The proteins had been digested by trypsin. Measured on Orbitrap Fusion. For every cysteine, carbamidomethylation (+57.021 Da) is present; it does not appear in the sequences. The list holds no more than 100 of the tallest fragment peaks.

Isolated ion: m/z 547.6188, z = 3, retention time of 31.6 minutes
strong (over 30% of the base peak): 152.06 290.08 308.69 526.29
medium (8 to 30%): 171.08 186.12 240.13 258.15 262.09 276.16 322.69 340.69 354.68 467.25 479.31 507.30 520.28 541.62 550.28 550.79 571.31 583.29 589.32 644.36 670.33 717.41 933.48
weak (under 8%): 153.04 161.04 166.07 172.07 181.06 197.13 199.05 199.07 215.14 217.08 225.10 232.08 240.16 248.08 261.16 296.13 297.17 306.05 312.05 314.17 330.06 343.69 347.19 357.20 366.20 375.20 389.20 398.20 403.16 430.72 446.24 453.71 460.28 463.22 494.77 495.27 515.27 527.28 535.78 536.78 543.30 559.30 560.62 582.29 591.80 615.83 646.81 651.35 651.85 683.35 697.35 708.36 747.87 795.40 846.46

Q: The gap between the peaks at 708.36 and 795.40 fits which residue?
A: The spacing comes out at 87.04. That corresponds to serine (S), residue mass 87.03.

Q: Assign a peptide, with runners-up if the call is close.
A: GM(+15.99)RPIHSEKELAEK
Conf.: firm, 99%

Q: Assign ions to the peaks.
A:
* 276.16 = y2
* 347.19 = y3
* 460.28 = y4
* 589.32 = y5
* 717.41 = y6
* 846.46 = y7
* 933.48 = y8
* 467.25 = y8(2+)
* 535.78 = y9(2+)
* 571.31 = b5
* 708.36 = b6
* 354.68 = b6(2+)
* 795.40 = b7
* 398.20 = b7(2+)
* 683.35 = b12(2+)
* 747.87 = b13(2+)
* 258.15 = y2-18
* 297.17 = b3-64
* 507.30 = b5-64
* 644.36 = b6-64
* 389.20 = b7-18(2+)
* 453.71 = b8-18(2+)
* 582.29 = b10-18(2+)
* 543.30 = a5
* 526.29 = p-64(3+)
* 541.62 = p-18(3+)
* 314.17 = int. ELA

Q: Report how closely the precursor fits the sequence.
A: The expected m/z is 547.6190, making the error -0.4 ppm.

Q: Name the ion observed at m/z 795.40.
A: The signal at m/z 795.40 is annotated b7: the first 7 residues (GMRPIHS), charge 1+.

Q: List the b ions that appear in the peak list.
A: b5, b6, b7, b12 and b13.

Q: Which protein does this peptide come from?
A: Pyruvate carboxylase (pyc, Q5LU87, Ruegeria pomeroyi), residues 170 to 183.